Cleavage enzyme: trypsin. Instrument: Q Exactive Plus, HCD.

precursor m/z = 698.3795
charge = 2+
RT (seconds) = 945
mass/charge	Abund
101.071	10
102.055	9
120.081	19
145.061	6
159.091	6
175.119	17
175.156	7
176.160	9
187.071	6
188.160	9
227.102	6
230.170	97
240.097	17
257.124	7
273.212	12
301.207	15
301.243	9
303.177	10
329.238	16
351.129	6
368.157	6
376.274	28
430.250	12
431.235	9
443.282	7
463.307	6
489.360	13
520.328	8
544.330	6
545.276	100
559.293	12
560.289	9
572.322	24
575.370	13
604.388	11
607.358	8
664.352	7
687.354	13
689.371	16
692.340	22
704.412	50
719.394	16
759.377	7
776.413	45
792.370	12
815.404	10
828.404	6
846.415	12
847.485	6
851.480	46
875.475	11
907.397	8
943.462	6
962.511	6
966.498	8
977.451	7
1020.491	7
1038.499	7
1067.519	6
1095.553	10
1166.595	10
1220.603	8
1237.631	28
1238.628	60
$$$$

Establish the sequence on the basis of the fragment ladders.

Precursor m/z 698.3795, charge 2+, neutral mass 1394.744 Da.

y ions read from the C-terminal end; the starting point is water plus a proton (19.018):
y1 376.274: +357.256 = K(+229.16)
y2 463.307: +87.033 = S
y3 520.328: +57.021 = G
y4 607.358: +87.030 = S
y5 704.412: +97.054 = P
y6 851.480: +147.068 = F
y7 966.498: +115.018 = D
y8 1095.553: +129.055 = E
The gap from the last y ion to the whole peptide (MH+) is 300.20, which corresponds to A with the terminal +229.16

b-ion ladder, read starting at the N-terminus, from a single proton (1.007):
b1 301.207: +300.200 = A with the terminal +229.16
b2 430.250: +129.043 = E
b3 545.276: +115.026 = D
b4 692.340: +147.064 = F
b? 1020.491: +328.151 = a stretch of undetermined residues
MH+ - H2O - last b ion: 357.25 = K(+229.16)

The matched sequence, (+229.16)-AEDFPSGSK(+229.16), has a theoretical mass of 1394.745 Da.

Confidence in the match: 99%
Fragment matches: 376.27: y1; 463.31: y2; 520.33: y3; 607.36: y4; 704.41: y5; 851.48: y6; 966.50: y7; 1095.55: y8; 301.21: b1; 430.25: b2; 545.28: b3; 692.34: b4; 1020.49: b8; 273.21: a1; 664.35: a4; 689.37: parent-18^2; 102.06: imm(E); 120.08: imm(F); 230.17: tag ion
Probably mixed in: (+229.16)-NTDQASMPENTVAQK(+229.16) (3+, m/z 698.03): 560.29: b3; 575.37: y3; 759.38: b5; 846.42: b6; 977.45: b7